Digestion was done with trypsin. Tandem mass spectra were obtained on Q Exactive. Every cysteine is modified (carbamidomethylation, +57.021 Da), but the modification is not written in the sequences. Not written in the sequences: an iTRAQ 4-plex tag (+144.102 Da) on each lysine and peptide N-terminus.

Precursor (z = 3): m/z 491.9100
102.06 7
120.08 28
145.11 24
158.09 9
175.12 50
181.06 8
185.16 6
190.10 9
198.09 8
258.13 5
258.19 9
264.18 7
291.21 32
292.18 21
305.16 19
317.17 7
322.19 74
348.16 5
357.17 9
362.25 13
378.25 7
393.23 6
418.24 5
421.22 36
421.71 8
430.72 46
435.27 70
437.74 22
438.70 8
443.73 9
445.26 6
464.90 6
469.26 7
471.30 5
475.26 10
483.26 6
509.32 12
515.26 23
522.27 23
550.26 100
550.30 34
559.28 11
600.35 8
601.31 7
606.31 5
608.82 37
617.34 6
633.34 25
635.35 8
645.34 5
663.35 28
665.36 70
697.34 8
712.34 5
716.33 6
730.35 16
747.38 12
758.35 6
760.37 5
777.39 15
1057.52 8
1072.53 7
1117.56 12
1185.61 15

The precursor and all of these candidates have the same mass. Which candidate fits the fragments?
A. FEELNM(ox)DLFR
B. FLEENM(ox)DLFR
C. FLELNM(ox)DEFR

Result: A, FEELNM(ox)DLFR.

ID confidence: 0.99
Peak assignments:
mz,ion
102.06,immonium E
120.08,immonium F
145.11,cleaved tag
158.09,y1-NH3
175.12,y1
264.18,a1
292.18,b1
305.16,y2-NH3
322.19,y2
393.23,a2
418.24,y3-NH3
421.22,b2
435.27,y3
522.27,a3
550.26,b3
550.30,y4
633.34,y5-CH4SO
635.35,a4
645.34,b4-H2O
663.35,b4
697.34,y5
747.38,y6-CH4SO
760.37,b5-NH3
777.39,b5